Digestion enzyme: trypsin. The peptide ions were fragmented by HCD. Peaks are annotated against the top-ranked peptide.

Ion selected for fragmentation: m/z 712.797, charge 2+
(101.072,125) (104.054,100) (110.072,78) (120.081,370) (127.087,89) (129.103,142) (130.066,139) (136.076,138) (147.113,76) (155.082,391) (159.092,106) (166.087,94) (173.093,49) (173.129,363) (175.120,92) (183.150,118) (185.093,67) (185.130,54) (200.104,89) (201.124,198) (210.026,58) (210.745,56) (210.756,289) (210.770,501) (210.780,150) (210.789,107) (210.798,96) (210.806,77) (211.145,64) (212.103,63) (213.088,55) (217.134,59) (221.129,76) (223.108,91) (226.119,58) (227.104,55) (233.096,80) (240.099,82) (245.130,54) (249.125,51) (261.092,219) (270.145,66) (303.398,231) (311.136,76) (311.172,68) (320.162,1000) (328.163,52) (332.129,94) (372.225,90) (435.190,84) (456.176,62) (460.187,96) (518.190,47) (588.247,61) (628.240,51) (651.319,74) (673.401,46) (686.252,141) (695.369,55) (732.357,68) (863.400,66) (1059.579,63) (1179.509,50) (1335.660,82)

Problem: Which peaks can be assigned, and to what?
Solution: {"320.162": "y3", "120.081": "F immonium", "261.092": "b2", "101.072": "Q immonium", "159.092": "W immonium", "104.054": "M immonium", "460.187": "b4", "332.129": "b3", "166.087": "y1", "223.108": "y2", "435.190": "y4", "233.096": "a2", "588.247": "b5", "328.163": "int AQQ", "518.190": "int TDWD"}

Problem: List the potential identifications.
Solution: MEAQQTDWDPGF
ID confidence: high, 99%

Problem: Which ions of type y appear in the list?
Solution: y1, y2, y3 and y4.